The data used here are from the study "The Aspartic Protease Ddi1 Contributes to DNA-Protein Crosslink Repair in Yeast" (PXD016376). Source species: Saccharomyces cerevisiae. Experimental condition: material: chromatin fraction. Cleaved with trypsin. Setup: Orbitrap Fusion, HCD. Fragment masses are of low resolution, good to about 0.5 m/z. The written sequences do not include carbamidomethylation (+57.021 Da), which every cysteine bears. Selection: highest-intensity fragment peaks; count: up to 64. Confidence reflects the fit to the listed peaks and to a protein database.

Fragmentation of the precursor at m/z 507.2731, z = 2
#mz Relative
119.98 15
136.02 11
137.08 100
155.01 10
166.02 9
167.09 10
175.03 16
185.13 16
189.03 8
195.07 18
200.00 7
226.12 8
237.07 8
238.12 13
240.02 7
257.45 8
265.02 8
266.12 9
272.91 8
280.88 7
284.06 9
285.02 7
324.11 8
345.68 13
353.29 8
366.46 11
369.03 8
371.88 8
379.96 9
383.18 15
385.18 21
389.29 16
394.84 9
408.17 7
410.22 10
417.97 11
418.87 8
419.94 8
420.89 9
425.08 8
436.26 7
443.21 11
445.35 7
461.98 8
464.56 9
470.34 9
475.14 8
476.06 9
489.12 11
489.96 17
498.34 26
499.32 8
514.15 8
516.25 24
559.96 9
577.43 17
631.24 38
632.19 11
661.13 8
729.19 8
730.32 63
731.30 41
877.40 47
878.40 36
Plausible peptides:
1. K[+8.0142]FVDETTR[+10.0083] - 99%
Precursor mass error: +0.8 ppm
Bonds covered: 5 of 7
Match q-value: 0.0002
Stretches of unproven order: E5-T7
Matched peaks:
- y1, 185.13
- y4, 516.25
- y5, 631.24
- y6, 730.32
- y7, 877.40
- b2, 284.06
- b3, 383.18
- y1-H2O, 167.09
- b2-H2O, 266.12
- imm(F), 119.98
- y5 13C, 632.19